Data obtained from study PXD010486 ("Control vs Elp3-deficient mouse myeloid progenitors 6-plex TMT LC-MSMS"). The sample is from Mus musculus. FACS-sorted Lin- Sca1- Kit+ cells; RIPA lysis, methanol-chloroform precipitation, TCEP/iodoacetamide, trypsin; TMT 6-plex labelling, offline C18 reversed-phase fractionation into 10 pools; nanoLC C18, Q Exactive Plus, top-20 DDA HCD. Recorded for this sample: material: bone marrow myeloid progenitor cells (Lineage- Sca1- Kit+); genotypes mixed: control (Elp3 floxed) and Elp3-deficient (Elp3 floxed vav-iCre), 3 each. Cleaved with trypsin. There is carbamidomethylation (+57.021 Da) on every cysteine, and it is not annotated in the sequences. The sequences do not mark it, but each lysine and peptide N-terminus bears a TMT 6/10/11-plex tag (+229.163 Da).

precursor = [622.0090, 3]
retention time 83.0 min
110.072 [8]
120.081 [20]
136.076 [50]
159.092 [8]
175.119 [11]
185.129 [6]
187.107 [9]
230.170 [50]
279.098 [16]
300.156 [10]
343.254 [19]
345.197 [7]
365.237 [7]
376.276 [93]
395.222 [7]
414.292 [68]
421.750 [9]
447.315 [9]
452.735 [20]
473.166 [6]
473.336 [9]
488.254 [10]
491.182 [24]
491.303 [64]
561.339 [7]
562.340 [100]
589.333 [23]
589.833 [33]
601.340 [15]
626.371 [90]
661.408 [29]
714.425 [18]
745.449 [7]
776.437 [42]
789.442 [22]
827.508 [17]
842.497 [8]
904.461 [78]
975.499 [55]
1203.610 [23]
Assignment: LAPDYDALDVAN[Deamidated]K [near certain]
PTMs: deamidation on N12
Calculated monoisotopic mass: 1863.0031 Da
Precursor mass error: +1.1 ppm
Matched intensity: 74%
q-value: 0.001
Protein match: Large ribosomal subunit protein uL23 (Rpl23a, P62751)
Protein positions: 140-152
Observed mass: 1863.005 Da
Peak annotations: Y immonium 136.076, int. AL 185.129, intact tag 230.170, int. DY 279.098, int. DAL 300.156, b1+ 343.254, y1+ 376.276, b2+ 414.292, y2+ 491.303, y3+ 562.340, b4+ 626.371, y4+ 661.408, y5+ 776.437, b5+ 789.442, b6+ 904.461, b7+ 975.499, b9+ 1203.610